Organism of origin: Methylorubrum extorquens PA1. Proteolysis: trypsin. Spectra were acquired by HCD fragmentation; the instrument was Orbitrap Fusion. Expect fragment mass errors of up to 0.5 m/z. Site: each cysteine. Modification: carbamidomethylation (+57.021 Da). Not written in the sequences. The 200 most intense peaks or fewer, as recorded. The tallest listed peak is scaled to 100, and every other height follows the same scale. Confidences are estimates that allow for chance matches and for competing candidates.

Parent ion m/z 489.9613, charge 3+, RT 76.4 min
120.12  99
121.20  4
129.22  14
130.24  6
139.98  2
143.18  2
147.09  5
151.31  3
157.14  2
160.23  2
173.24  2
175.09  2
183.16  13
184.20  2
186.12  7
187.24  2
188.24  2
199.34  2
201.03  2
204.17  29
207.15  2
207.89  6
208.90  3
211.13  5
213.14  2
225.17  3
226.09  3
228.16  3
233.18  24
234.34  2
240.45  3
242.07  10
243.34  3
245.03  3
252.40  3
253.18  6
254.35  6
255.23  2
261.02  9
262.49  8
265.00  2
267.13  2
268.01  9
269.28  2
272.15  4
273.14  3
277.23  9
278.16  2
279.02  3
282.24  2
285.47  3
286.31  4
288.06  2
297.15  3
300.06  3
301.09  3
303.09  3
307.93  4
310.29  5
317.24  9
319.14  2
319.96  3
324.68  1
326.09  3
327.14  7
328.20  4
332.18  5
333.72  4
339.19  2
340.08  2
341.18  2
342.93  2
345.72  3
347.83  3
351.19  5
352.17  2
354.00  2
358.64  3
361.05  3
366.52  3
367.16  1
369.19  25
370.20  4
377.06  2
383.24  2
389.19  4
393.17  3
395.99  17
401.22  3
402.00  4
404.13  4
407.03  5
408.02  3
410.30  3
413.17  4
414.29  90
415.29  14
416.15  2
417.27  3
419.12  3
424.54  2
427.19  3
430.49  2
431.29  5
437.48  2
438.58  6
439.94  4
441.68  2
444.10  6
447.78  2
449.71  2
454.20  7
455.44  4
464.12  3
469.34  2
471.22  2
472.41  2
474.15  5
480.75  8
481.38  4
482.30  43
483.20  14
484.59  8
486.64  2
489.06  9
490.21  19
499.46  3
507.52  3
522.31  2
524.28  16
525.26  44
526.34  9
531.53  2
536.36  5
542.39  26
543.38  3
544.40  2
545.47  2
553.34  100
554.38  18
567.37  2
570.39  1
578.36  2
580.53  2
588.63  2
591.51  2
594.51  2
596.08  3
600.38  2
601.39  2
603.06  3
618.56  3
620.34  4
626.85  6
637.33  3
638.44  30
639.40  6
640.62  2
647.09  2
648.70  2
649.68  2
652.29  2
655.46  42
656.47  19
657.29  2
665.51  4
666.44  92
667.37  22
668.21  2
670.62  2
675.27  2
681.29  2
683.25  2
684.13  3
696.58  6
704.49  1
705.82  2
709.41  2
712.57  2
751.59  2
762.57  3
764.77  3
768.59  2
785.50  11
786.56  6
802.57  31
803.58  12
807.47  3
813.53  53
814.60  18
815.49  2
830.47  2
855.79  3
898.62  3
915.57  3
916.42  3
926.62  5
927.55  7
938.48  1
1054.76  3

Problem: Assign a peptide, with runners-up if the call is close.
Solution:
1. RPDLALFLQPLGK, 0.99

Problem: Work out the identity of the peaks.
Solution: imm. F at 120.12, a1 or y1-H2O at 129.22, y2 at 204.17, b5(2+) at 277.23, y3 at 317.24, b3 at 369.19, b3 iso1 at 370.20, y4 at 414.29, y4 iso1 at 415.29, b4 at 482.30, b4 iso1 at 483.20, y5-H2O at 524.28, y5 at 542.39, y5 iso1 at 543.38, b5 at 553.34, b5 iso1 at 554.38, y6-NH3 or a6 at 638.44, y6 at 655.46, b6 at 666.44, b6 iso1 at 667.37, y7-NH3 or a7 at 785.50, y7 at 802.57, y7 iso1 at 803.58, b7 at 813.53, b7 iso1 at 814.60, y8 at 915.57, b8 at 926.62